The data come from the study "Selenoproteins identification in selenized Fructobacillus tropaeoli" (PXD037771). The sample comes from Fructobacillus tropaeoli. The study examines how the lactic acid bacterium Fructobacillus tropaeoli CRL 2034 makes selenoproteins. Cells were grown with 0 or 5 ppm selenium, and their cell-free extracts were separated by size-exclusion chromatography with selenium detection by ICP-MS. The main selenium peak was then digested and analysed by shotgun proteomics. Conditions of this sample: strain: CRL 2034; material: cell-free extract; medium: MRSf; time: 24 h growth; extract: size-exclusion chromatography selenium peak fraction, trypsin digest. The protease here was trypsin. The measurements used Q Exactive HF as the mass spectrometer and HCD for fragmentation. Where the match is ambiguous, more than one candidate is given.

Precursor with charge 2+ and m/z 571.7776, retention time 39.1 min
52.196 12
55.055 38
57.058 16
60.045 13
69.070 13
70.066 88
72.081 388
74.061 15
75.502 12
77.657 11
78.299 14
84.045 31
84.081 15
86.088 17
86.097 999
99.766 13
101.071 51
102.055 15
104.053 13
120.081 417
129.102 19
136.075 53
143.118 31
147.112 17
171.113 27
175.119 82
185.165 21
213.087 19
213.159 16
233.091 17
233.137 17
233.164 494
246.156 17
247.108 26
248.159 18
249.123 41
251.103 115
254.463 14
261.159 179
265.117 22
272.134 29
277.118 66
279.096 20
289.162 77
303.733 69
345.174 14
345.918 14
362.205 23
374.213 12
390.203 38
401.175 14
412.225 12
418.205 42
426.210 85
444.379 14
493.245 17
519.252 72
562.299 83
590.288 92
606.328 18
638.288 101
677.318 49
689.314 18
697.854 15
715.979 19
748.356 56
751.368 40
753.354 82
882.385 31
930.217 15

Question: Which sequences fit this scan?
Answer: LFEYATENR (confidence 0.99)

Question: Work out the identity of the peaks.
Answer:
immonium T 74.061
immonium E-H2O 84.045
immonium L/I 86.097
immonium E 102.055
immonium F 120.081
immonium Y 136.075
y(1) 175.119
a(2) 233.164
internal-FE-CO 249.123
b(2) 261.159
y(2)-NH3 272.134
internal-FE 277.118
y(2) 289.162
a(3) 362.205
b(3) 390.203
y(3)-NH3 401.175
y(3) 418.205
y(4) 519.252
y(5) 590.288
y(6) 753.354
Likely also present: RPGDPDILVADSTQAR, charge 3, m/z 570.96; its peaks: y(2) 246.156, y(3) 374.213, b(4) 426.210, b(6) 638.288, y(6) 677.318, y(7) 748.356